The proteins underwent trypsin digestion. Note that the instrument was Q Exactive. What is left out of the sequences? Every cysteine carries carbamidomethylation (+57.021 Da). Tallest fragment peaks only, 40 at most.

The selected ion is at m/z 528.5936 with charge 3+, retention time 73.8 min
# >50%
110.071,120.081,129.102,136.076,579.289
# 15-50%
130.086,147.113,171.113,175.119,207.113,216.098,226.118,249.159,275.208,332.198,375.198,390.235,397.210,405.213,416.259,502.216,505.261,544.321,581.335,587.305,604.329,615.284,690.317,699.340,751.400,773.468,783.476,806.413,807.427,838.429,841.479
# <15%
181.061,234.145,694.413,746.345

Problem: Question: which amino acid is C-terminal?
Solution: Lysine [K].

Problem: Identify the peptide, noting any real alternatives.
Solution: KEDELMSFVDDKK
How sure: 0.99

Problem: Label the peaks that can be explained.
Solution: 147.113 y1+, 275.208 y2+, 390.235 y3+, 505.261 y4+, 604.329 y5+, 751.400 y6+, 838.429 y7+, 502.216 b4+, 746.345 b6+, 129.102 y1-H2O+, 130.086 y1-NH3+, 587.305 y5-NH3+, 120.081 imm F